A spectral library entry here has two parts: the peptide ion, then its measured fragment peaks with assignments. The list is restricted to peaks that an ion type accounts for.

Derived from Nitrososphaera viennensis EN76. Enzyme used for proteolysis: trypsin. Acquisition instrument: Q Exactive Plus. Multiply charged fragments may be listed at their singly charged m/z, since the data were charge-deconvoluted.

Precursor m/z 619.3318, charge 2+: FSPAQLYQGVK
    86.10[45] <immonium L/I>
    101.07[143] <immonium Q>
    120.08[537] <immonium F>
    129.10[101] <y1-H2O>
    130.09[79] <y1-NH3>
    136.08[169] <immonium Y>
    141.10[401] <int PA-CO>
    147.11[187] <y1>
    157.10[47] <int GV>
    169.10[402] <int PA>
    185.09[56] <int SP>
    200.10[37] <int AQ>
    207.11[551] <a2>
    235.11[211] <b2>
    297.16[309] <int PAQ>
    303.20[144] <y3>
    314.15[20] <b3-H2O>
    405.21[18] <int QLY>
    410.24[68] <int PAQL>
    414.24[38] <y4-NH3>
    431.26[99] <y4>
    573.30[20] <int PAQLY>
    594.32[330] <y5>
    707.41[435] <y6>
    818.44[160] <y7-NH3>
    835.47[471] <y7>
    889.48[19] <y8-NH3>
    906.50[503] <y8>
    986.53[69] <y9-NH3>
    1003.56[999] <y9>
    1090.58[35] <y10>
Certainty: 99%

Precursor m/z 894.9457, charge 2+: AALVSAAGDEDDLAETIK
    129.10[152] <y1-H2O>
    143.08[89] <b2>
    147.11[42] <y1>
    256.17[999] <b3>
    260.20[25] <y2>
    282.18[28] <int LVS-H2O>
    300.19[27] <int LVS>
    327.24[159] <a4>
    355.23[84] <b4>
    361.24[44] <y3>
    442.27[48] <b5>
    490.29[65] <y4>
    513.30[66] <b6>
    561.32[101] <y5>
    674.41[36] <y6>
    789.44[38] <y7>
    904.46[36] <y8>
    1033.51[34] <y9>
    1148.53[143] <y10>
    1205.55[783] <y11>
    1276.59[432] <y12>
    1347.63[257] <y13>
    1434.66[732] <y14>
Certainty: 99%

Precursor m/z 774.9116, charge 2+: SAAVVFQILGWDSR
    120.08[82] <immonium F>
    131.08[44] <a2>
    159.08[298] <b2>
    159.09[581] <immonium W>
    175.12[83] <y1>
    230.11[999] <b3>
    262.15[516] <y2>
    301.19[326] <a4>
    311.17[79] <b4-H2O>
    329.18[764] <b4>
    377.18[53] <y3>
    400.25[69] <a5>
    428.25[199] <b5>
    563.26[40] <y4>
    620.28[560] <y5>
    733.36[414] <y6>
    846.45[264] <y7>
    957.49[44] <y8-NH3>
    974.50[291] <y8>
    1121.57[923] <y9>
    1220.64[630] <y10>
Certainty: 99%

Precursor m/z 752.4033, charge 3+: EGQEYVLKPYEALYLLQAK
    169.06[187] <b2-H2O>
    186.09[200] <int GQ>
    218.15[118] <y2>
    233.13[119] <int PY-CO>
    242.19[246] <int LK>
    249.16[67] <int LY-CO>
    258.11[130] <int QE>
    261.12[122] <int PY>
    263.14[135] <int YV>
    277.15[103] <int LY>
    293.11[118] <int EY>
    297.12[519] <b3-H2O>
    315.13[173] <b3>
    328.20[51] <y3-H2O>
    329.18[40] <y3-NH3>
    346.21[145] <y3>
    390.17[157] <int PYE>
    392.18[141] <int EYV>
    426.16[430] <b4-H2O>
    444.17[41] <b4>
    459.29[266] <y4>
    461.20[84] <int PYEA>
    572.38[354] <y5>
    589.22[191] <b5-H2O>
    688.29[213] <b6-H2O>
    735.44[556] <y6>
    848.52[228] <y7>
    919.56[202] <y8>
    1048.60[140] <y9>
    1308.72[999] <y11>
    1436.82[136] <y12>
Certainty: 99%